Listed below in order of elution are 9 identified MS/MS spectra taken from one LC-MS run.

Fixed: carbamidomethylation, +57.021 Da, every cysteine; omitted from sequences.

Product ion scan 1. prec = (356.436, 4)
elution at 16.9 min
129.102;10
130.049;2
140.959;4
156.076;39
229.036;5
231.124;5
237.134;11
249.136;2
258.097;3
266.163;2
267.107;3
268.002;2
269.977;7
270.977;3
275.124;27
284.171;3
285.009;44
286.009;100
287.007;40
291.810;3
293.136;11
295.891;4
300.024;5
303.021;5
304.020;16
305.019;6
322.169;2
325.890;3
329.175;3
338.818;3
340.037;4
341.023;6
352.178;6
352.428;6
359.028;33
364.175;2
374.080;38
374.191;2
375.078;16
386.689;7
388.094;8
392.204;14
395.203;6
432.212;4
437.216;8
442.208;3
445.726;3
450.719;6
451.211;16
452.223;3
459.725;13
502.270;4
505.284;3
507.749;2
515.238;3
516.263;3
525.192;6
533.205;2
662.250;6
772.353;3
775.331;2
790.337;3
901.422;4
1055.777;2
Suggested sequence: KKHHEEEIVHH
Confidence in the match: secure, 99%
Modified residues: none
Organism: Homo sapiens
Precursor neutral mass: 1421.715 Da
Peaks accounted for:
129.10,b2^2
156.08,y1
266.16,b4^2
275.12,y2-H2O
293.14,y2
322.17,b5-NH3^2
352.18,p-NH3^4
352.43,p-NH3^4 13C
374.19,y3-H2O
386.69,b6-NH3^2
392.20,y3
395.20,b6^2
432.21,y10^3
450.72,b7-H2O^2
451.21,b7-NH3^2
459.73,b7^2
505.28,y4
507.75,b8-NH3^2
515.24,y8^2
516.26,b8^2
525.19,HEEE internal
533.21,HHEE internal
901.42,b7-NH3

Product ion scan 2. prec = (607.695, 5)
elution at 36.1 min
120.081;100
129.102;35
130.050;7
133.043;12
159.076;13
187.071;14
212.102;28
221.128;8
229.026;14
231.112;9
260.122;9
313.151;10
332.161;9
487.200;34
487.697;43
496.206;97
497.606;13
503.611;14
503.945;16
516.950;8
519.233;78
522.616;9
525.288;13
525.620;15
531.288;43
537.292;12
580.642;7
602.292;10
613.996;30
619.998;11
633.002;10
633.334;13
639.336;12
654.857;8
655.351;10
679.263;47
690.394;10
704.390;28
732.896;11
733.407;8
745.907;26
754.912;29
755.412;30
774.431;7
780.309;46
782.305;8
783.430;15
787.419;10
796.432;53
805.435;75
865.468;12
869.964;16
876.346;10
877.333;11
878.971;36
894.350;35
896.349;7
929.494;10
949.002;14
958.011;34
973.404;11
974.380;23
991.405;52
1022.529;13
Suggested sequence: KASGPPKGPSRASSVTTFTGEPNTCPRCS
Confidence in the match: probable, 90%
Modified residues: only the fixed ones
Organism: Homo sapiens
Precursor neutral mass: 3033.439 Da
Peaks accounted for:
120.08,imm. F
133.04,imm. C(cam)
159.08,AS internal
187.07,GE internal
212.10,PN internal
221.13,b5^2
260.12,y4^2
313.15,PNT internal
487.20,y8-H2O^2
487.70,y8-NH3^2
496.21,y8^2
503.61,b16^3
503.95,b16^3 13C
519.23,y4
537.29,b17^3
620.00,b19^3
654.86,b14^2
679.26,y5
704.39,b15^2
745.91,b16-H2O^2
754.91,b16^2
755.41,b16^2 13C
780.31,y6
796.43,b17-H2O^2
805.44,b17^2
869.96,b18-H2O^2
876.35,y7-H2O
877.33,y7-NH3
878.97,b18^2
894.35,y7
929.49,b19^2
949.00,b20-H2O^2
958.01,b20^2
973.40,y8-H2O
974.38,y8-NH3
991.41,y8
1022.53,b21^2

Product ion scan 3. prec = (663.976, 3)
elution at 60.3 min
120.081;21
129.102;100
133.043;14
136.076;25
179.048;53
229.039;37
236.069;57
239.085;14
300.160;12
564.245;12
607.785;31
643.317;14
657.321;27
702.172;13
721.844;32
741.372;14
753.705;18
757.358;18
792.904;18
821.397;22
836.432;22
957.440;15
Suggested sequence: KEGAREEDLDAVEAQIGC
Confidence in the match: probable, 90%
Modified residues: only the fixed ones
Organism: Homo sapiens
Precursor neutral mass: 1988.906 Da
Peaks accounted for:
133.04,imm. C(cam)
179.05,y1
236.07,y2
607.79,b11^2
657.32,b12^2
721.84,b13^2
757.36,b14^2
821.40,b15^2

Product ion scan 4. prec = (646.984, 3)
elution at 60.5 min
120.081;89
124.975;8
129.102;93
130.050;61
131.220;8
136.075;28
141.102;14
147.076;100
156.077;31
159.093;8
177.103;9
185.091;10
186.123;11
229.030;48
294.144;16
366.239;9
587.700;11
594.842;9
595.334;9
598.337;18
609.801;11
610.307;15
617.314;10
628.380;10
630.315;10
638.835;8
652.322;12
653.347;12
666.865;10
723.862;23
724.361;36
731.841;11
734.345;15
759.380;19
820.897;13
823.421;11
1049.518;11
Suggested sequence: KGFIKDCPSGQLDAAGFQ
Confidence in the match: probable, 90%
Modified residues: only the fixed ones
Organism: Homo sapiens
Precursor neutral mass: 1937.930 Da
Peaks accounted for:
120.08,imm. F
130.05,y1-NH3
147.08,y1
186.12,b2
294.14,y2
609.80,b11^2
610.31,b11^2 13C
723.86,b13^2
724.36,b13^2 13C
759.38,b14^2

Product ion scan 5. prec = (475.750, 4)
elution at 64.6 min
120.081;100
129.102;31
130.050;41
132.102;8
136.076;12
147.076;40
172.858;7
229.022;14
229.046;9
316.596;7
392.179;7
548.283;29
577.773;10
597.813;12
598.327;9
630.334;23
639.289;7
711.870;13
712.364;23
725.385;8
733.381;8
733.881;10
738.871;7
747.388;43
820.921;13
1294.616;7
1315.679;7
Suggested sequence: KKSVTDSIRDEYAFLQ
Confidence in the match: probable, 90%
Modified residues: none
Organism: Homo sapiens
Precursor neutral mass: 1898.971 Da
Peaks accounted for:
120.08,imm. F
129.10,b2^2
130.05,y1-NH3
136.08,imm. Y
147.08,y1
630.33,b11^2
711.87,b12^2
738.87,b13-NH3^2
747.39,b13^2
820.92,b14^2

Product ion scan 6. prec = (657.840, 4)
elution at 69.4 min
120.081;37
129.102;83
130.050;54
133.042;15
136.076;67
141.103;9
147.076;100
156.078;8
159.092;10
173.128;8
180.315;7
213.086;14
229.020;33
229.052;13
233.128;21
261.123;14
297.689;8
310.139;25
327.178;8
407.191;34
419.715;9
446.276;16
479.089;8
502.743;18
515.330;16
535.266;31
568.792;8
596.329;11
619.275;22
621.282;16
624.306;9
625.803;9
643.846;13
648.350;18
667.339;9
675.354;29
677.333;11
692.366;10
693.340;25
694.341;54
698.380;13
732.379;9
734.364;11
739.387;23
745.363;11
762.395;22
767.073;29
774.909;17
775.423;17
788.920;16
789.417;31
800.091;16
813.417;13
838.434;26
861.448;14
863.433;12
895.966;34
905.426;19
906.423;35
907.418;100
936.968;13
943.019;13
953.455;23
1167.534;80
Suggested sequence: KKGEEALFTTRESVVDYCNRLL
Confidence in the match: probable, 90%
Modified residues: only the fixed ones
Organism: Homo sapiens
Precursor neutral mass: 2627.331 Da
Peaks accounted for:
120.08,imm. F
129.10,b2^2
133.04,imm. C(cam)
136.08,imm. Y
419.72,y6^2
515.33,y4
675.35,y5
739.39,b13^2
788.92,b14^2
863.43,y14^2
895.97,b16^2
936.97,y15^2
953.46,y7

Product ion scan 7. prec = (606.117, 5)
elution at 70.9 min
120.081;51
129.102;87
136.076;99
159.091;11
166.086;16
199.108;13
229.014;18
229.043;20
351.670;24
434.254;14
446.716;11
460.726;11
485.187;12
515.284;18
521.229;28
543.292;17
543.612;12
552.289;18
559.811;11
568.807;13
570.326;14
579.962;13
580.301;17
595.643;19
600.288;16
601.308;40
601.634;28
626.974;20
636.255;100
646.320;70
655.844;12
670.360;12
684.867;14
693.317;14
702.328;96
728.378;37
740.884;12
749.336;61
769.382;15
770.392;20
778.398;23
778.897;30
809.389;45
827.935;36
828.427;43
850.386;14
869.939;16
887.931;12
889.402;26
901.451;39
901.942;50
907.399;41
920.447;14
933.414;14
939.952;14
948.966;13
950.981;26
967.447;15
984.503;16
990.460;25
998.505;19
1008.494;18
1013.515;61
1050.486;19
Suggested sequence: KRVATPVDWKDGDSVM(ox)VLPTIPEEEAK
Confidence in the match: probable, 90%
Modified residues: oxidation on M16
Organism: Homo sapiens
Precursor neutral mass: 3025.549 Da
Peaks accounted for:
129.10,y1-H2O
159.09,imm. W
351.67,y6^2
434.25,b8^2
485.19,PEEE internal
552.29,b15^3
601.31,b16^3
702.33,y6
769.38,b14-H2O^2
778.40,b14^2
778.90,b14^2 13C
827.94,b15^2
828.43,y15-H2O^2
901.45,b16^2
950.98,b17^2
998.51,b18-H2O^2
1013.52,y9
Probably mixed in: KGTDIMYTGTLDCWR, charge 3, m/z 606.28; its peaks: b5 515.28, y3 521.23, y4 636.26, b6 646.32, y5 749.34, b7 809.39, y6 850.39

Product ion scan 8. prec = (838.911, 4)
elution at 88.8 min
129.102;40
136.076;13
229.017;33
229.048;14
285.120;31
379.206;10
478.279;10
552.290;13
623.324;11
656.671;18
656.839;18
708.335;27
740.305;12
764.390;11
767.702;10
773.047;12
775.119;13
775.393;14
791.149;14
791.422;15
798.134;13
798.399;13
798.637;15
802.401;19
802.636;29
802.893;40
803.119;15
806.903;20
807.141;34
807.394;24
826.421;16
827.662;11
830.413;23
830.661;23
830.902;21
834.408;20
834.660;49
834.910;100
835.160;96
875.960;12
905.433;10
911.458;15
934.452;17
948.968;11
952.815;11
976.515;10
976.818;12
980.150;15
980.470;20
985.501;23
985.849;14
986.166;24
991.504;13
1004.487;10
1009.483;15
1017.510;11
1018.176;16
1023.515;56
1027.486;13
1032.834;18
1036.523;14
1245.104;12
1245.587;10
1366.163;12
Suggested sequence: KQASHAQLGDAYDQEIRELRATLEMVNHE
Confidence in the match: probable, 90%
Modified residues: none
Organism: Homo sapiens
Precursor neutral mass: 3351.615 Da
Peaks accounted for:
136.08,imm. Y
285.12,y2
552.29,b5
623.32,b6
656.67,y16^3
656.84,y11^2
740.31,y6-H2O
773.05,y19^3
834.41,p-H2O^4
834.66,p-NH3^4
834.91,p-NH3^4 13C
835.16,p-NH3^4 13C2
934.45,y24^3
980.15,y25^3
985.50,b26^3
1023.52,b27^3
1032.83,y27^3
1036.52,b10
1245.10,y21^2

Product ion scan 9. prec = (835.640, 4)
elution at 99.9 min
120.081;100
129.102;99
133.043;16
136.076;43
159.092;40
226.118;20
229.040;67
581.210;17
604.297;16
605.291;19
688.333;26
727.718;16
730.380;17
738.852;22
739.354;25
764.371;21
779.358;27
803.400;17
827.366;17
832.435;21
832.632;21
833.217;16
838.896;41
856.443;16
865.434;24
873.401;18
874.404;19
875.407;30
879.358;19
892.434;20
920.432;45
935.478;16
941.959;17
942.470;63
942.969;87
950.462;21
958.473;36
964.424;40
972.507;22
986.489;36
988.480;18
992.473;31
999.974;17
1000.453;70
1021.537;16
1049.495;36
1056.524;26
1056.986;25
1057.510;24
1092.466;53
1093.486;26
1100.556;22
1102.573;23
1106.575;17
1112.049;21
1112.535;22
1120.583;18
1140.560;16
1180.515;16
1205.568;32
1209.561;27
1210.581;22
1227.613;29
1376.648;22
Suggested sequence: KLCQSFQTFSICYAETGLLGAHFVCDRM
Confidence in the match: secure, 99%
Modified residues: only the fixed ones
Organism: Homo sapiens
Precursor neutral mass: 3338.531 Da
Peaks accounted for:
120.08,imm. F
133.04,imm. C(cam)
136.08,imm. Y
581.21,y4
605.29,b10-H2O^2
688.33,y12^2
738.85,y13^2
739.35,y13^2 13C
764.37,b6
827.37,y6
838.90,y15^2
875.41,b7-NH3
892.43,b7
920.43,y16^2
964.42,y7
1000.45,y17^2
1056.99,y18^2
1092.47,y9
1140.56,b9
1205.57,y10
1209.56,b10-H2O

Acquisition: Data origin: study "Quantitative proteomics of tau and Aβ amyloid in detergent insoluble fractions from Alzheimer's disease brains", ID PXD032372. The material is from Homo sapiens. Sample conditions: material: frontal cortex; clinical group: Alzheimer's disease. Digestion protease: Lys-N. Setup: Orbitrap Eclipse, HCD.